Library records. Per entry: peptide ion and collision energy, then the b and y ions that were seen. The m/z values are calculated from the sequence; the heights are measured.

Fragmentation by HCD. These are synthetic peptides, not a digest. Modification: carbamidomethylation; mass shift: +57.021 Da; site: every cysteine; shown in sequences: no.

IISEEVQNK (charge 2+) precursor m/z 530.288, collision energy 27
147.113 30 "y1"
227.175 240 "b2"
261.156 50 "y2"
314.207 20 "b3"
389.214 50 "y3"
417.204 30 "y7^2+"
473.746 20 "y8^2+"
488.283 50 "y4"
617.325 70 "y5"
746.368 60 "y6"
833.400 999 "y7"
946.484 80 "y8"

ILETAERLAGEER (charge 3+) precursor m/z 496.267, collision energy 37
175.119 30 "y1"
227.175 110 "b2"
304.162 80 "y2"
415.728 30 "y7^2+"
480.249 10 "y8^2+"
490.226 20 "y4"
515.767 40 "y9^2+"
561.263 150 "y5"
566.291 360 "y10^2+"
630.813 999 "y11^2+"
674.347 20 "y6"
687.355 769 "y12^2+"
813.446 20 "b7"

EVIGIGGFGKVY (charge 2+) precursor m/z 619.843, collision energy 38
182.081 240 "y1"
229.118 999 "b2"
281.150 120 "y2"
342.202 70 "b3"
399.224 310 "b4"
409.245 220 "y3"
466.266 270 "y4"
512.308 10 "b5"
529.306 40 "b11^2+"
613.334 80 "y5"
670.356 80 "y6"
727.377 470 "y7"
840.461 60 "y8"
897.483 320 "y9"
1010.567 90 "y10"
1057.604 10 "b11"

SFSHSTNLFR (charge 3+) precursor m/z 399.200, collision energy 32
175.119 420 "y1"
218.139 20 "y3^2+"
235.108 90 "b2"
322.187 639 "y2"
324.143 10 "b6^2+"
435.271 340 "y3"
437.730 270 "y7^2+"
459.199 50 "b4"
481.246 160 "y8^2+"
549.314 240 "y4"
554.780 40 "y9^2+"
647.278 30 "b6"
650.362 290 "y5"
737.394 999 "y6"
761.321 30 "b7"
874.453 40 "y7"
961.485 10 "y8"

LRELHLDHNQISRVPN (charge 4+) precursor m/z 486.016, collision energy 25
133.061 20 "y1"
230.114 40 "y2"
325.193 20 "b5^2+"
376.868 20 "b9^3+"
399.235 10 "b3"
419.555 150 "b10^3+"
457.249 10 "b11^3+"
464.254 10 "y8^2+"
477.248 30 "y12^3+"
485.283 20 "y4"
486.260 999 "b12^3+"
507.778 50 "b8^2+"
514.943 10 "y13^3+"
538.294 20 "b13^3+"
564.799 40 "b9^2+"
571.317 20 "b14^3+"
572.315 150 "y5"
628.828 70 "b10^2+"
646.839 20 "y11^2+"
685.399 60 "y6"

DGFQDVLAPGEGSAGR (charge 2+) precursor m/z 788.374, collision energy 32
175.119 40 "y1"
232.140 20 "y2"
303.178 10 "y3"
320.124 90 "b3"
390.210 10 "y4"
447.231 100 "y5"
448.183 70 "b4"
563.210 110 "b5"
576.274 20 "y6"
633.295 40 "y7"
662.278 60 "b6"
730.348 999 "y8"
775.362 20 "b7"
801.385 559 "y9"
846.399 20 "b8"
914.469 539 "y10"
1013.537 130 "y11"
1128.564 170 "y12"
1256.623 20 "y13"

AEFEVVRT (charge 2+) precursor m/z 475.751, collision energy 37
201.087 474 "b2"
276.167 192 "y2"
348.155 50 "b3"
375.235 343 "y3"
474.303 767 "y4"
603.346 747 "y5"
750.414 999 "y6"
879.457 61 "y7"

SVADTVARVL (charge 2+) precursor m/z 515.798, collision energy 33
187.108 351 "b2"
258.145 37 "b3"
387.271 55 "y3"
458.309 240 "y4"
557.377 148 "y5"
658.425 296 "y6"
773.452 314 "y7"
844.489 999 "y8"

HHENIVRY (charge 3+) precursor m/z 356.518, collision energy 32
138.066 150 "b2^2+"
182.081 180 "y1"
202.587 90 "b3^2+"
259.609 140 "b4^2+"
275.125 989 "b2"
338.182 430 "y2"
404.168 110 "b3"
437.251 999 "y3"
518.211 150 "b4"
550.335 220 "y4"
664.378 60 "y5"